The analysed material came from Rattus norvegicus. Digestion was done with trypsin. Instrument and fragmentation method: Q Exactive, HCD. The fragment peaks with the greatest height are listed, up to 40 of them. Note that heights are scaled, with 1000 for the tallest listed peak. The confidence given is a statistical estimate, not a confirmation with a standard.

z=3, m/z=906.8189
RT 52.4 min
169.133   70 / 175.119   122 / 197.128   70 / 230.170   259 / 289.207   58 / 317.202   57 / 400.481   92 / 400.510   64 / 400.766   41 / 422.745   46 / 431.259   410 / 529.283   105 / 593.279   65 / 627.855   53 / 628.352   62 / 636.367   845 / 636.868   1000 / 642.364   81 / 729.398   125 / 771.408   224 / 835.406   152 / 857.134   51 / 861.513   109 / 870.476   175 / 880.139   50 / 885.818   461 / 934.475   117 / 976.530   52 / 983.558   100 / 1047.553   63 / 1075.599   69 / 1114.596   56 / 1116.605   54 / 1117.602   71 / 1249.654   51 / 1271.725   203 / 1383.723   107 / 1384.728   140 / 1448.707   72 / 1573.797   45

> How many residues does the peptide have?
20 residues long.

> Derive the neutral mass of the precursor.
The calculation (m/z − 1.00728) × 3 returns 2717.435 Da.

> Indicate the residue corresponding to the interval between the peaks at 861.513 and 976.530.
The peaks are 115.017 apart, matching aspartate (D) with residue mass 115.027.

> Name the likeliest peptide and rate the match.
1. [+229.1629]-SM[+15.9949]EIEVLVDADPVVDNSQK[+229.1629]R (confidence 0.99)

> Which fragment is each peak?
internal-PV-CO (169.133); y1 (175.119); internal-PV (197.128); tag ion (230.170); a1 (289.207); b1 (317.202); y5-NH3++ (422.745); y5++ (431.259); b3-CH4SO (529.283); b3 (593.279); y9-NH3++ (627.855); y9-NH3++ 13C (628.352); y9++ (636.367); y9++ 13C (636.868); b4-CH4SO (642.364); y11++ (729.398); b5-CH4SO (771.408); b5 (835.406); y5 (861.513); b6-CH4SO (870.476); b6 (934.475); y6 (976.530); b7-CH4SO (983.558); b7 (1047.553); y7 (1075.599); y9 (1271.725); b11-CH4SO (1383.723); b11-CH4SO 13C (1384.728)

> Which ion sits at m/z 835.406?
The identity of the m/z 835.406 peak is b5: the first 5 residues (SMEIE), charge 1+.

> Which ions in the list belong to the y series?
y1, y5, y6, y7, y9 and y11.

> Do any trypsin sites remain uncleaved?
Yes; the enzyme missed 1, after K19.

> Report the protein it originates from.
Cytosolic acyl coenzyme A thioester hydrolase (Acot7, Q64559), residues 304 to 323.